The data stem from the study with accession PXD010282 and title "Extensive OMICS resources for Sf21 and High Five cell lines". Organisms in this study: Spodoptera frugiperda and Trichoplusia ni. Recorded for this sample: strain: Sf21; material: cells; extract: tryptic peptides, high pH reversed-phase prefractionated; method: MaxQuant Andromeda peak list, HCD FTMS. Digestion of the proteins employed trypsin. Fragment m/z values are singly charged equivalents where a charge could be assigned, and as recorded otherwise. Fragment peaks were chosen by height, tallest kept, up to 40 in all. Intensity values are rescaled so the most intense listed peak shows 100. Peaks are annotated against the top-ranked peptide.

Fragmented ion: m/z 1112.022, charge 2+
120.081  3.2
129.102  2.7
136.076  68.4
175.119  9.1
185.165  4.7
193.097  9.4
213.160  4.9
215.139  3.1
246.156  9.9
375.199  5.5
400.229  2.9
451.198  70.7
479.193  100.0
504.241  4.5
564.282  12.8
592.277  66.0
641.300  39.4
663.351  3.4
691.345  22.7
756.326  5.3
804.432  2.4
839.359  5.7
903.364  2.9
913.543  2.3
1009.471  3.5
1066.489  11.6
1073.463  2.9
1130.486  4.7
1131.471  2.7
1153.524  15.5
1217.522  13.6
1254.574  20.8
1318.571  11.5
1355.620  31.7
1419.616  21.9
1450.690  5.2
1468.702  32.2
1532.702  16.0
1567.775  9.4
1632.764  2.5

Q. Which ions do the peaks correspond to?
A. 479.193 -> b4, 451.198 -> a4, 136.076 -> imm(Y), 592.277 -> b5, 641.300 -> y5, 1468.702 -> y14-CH4SO, 1355.620 -> y13-CH4SO, 691.345 -> b6, 1419.616 -> y13, 1254.574 -> y12-CH4SO, 1532.702 -> y14, 1153.524 -> y11-CH4SO, 1217.522 -> y11, 564.282 -> a5, 1066.489 -> y10-CH4SO, 1318.571 -> y12, 246.156 -> y2, 1567.775 -> y15-CH4SO, 175.119 -> y1, 839.359 -> y7-CH4SO, 375.199 -> y3, 756.326 -> y6, 1450.690 -> b14-NH3, 213.160 -> internal-LV, 1130.486 -> y10, 185.165 -> internal-LV-CO, 504.241 -> y4, 1009.471 -> y9-CH4SO, 663.351 -> a6, 120.081 -> imm(F), 215.139 -> internal-LT, 1073.463 -> y9, 903.364 -> y7, 804.432 -> b7

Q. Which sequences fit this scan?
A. [Gln->pyro-Glu]-QFGYLVLTTSGGIM[Oxidation]DHEEAR
Certainty: 99%

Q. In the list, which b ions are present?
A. b4, b5, b6 and b7.